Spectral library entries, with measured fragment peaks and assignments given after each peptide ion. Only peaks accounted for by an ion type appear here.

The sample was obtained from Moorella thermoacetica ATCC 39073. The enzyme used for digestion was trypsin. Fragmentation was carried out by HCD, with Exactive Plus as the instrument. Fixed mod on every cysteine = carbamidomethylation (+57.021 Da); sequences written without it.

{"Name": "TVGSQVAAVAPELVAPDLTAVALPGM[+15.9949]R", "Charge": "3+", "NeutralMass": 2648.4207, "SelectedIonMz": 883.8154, "mz_array": [201.122,213.086,227.102,284.123,298.140,326.169,340.185,397.207,412.228,427.218,439.255,455.222,476.227,498.252,510.290,525.313,554.291,572.298,589.309,596.350,625.328,643.339,660.347,695.417,714.371,759.415,766.455,795.432,813.445,830.451,866.469,931.499,1044.582,1110.576,1159.611,1192.664,1223.660,1256.662,1263.700,1322.728,1327.699,1393.763], "intensity_array": [9,38,34,10,14,28,32,8,54,14,12,9,100,17,24,24,17,10,44,34,18,10,60,30,17,44,22,35,45,33,43,32,12,33,8,80,17,91,19,8,23,9], "label": ["b2","internal-PD","internal-PE","internal-APD","internal-APE","internal-PDL","internal-PEL","internal-VAPE","y4-CH4SO","internal-PDLT","internal-PELV","b5-H2O","y4","internal-PDLTA","internal-PELVA","y5-CH4SO","b6-H2O","b6","y5","y6-CH4SO","b7-H2O","b7","y6","y7-CH4SO","b8","y7","y8-CH4SO","b9-H2O","b9","y8","b10-H2O","y9","y10","b12","y11","y12-CH4SO","b13","y12","y13-CH4SO","b14","y13","b15"]}
Conf.: almost certain

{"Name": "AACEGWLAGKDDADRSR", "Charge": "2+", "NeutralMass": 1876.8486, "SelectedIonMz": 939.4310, "mz_array": [133.043,175.119,244.139,262.151,290.080,303.112,347.101,400.240,401.225,418.251,489.176,545.763,586.304,602.306,604.315,647.257,675.255,695.346,701.332,702.320,715.342,719.342,723.856,816.354,817.350,834.367,859.378,868.395,930.426,930.923,1002.451,1019.488,1072.514,1073.502,1090.518,1141.510,1159.516,1186.580,1203.606,1274.545,1460.604], "intensity_array": [9,16,3,22,6,8,7,3,7,62,9,7,19,6,42,14,16,5,20,12,3,44,42,6,11,13,14,7,64,100,12,6,8,15,7,3,31,10,3,28,21], "label": ["imm(C(cam))","y1","y2-H2O","y2","internal-CE","b3","internal-CEG","y3-H2O","y3-NH3","y3","b5","y10(2+)","y5-H2O","y11(2+)","y5","a6","b6","y12(2+)","y6-H2O","y6-NH3","y13-NH3(2+)","y6","y13(2+)","y7-H2O","y7-NH3","y7","b8","y15(2+)","precursor-H2O(2+)","precursor-NH3(2+)","y9-NH3","y9","y10-H2O","y10-NH3","y10","b11-H2O","b11","y11-NH3","y11","b12","b14"]}
Conf.: almost certain